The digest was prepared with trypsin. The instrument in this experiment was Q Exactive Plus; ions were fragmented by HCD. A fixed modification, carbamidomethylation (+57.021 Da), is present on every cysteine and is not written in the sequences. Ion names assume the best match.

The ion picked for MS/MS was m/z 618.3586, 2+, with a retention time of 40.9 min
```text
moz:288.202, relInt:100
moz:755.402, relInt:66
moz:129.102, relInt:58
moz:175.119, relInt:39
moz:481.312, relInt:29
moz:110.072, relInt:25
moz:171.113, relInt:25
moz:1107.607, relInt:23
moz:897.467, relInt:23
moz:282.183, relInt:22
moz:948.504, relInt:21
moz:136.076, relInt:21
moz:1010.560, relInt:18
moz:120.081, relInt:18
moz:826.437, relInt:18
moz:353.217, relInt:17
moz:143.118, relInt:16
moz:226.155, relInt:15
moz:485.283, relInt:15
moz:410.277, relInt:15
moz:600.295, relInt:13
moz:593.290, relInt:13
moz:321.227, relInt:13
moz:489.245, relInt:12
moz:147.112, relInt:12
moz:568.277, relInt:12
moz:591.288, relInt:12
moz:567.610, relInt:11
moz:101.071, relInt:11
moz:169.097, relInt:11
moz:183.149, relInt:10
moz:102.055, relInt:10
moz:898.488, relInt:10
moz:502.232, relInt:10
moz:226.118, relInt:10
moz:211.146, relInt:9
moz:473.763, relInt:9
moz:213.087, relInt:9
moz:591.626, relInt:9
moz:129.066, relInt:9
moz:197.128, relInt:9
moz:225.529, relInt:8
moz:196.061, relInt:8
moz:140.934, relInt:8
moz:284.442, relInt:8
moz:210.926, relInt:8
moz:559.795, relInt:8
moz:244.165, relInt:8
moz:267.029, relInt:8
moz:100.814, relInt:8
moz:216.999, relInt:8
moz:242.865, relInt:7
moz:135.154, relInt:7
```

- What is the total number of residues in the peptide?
  12 residues long.

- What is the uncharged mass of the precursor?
  1234.703 Da, found by subtracting 1.00728 from the m/z and multiplying the difference by 2.

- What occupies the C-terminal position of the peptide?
  Residue: arginine (R).

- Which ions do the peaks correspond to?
  288.202,y2
755.402,y7
175.119,y1
481.312,b5
1107.607,y11
897.467,y9
282.183,internal PLA
948.504,b10
1010.560,y10
826.437,y8
353.217,internal PLAA
226.155,b2
410.277,b4
321.227,b3-H2O
169.097,internal AP
183.149,internal PL-CO
211.146,internal PL
213.087,internal PD

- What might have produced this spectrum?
  KPLAAPASPDIR (confident, 99%)

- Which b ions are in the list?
  b2, b4, b5 and b10.